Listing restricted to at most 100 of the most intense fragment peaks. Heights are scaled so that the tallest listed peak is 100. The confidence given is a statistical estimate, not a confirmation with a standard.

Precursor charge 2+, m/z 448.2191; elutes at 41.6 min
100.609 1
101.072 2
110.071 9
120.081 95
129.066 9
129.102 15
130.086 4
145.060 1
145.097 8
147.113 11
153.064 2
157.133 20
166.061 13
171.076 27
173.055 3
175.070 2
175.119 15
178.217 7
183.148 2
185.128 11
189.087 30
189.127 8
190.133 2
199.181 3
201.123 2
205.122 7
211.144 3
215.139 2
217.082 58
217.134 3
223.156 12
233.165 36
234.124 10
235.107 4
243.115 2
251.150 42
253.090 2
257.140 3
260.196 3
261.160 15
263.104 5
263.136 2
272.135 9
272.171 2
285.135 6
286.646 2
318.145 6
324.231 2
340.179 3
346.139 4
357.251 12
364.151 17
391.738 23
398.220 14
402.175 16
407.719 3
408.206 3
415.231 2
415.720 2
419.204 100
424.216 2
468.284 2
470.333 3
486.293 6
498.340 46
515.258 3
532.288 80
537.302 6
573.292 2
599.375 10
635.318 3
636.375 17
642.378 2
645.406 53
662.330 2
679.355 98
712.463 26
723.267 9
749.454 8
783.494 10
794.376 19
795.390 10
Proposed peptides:
1. TDFLFD[Dehydrated]R (high)
PTMs: dehydration on D6; Formula: C42H58N10O12; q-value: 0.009; Stretches of unproven order: none
Fragment assignments: 120.081 is imm. F | 175.119 is y1 | 189.087 is a2 | 217.082 is b2 | 233.165 is int. FL-28 | 235.107 is int. DF-28 | 261.160 is int. FL | 263.104 is int. DF | 272.135 is y2 | 340.179 is y5^2 | 346.139 is b3-18 | 364.151 is b3 | 402.175 is y3-17 | 419.204 is y3 | 515.258 is y4-17 | 532.288 is y4 | 662.330 is y5-17 | 679.355 is y5 | 794.376 is y6

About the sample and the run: The sample: run type: standard; material: synthetic tryptic peptide pool. Instrument: Orbitrap Fusion ETD; fragmentation: HCD. The peptides are synthetic standards.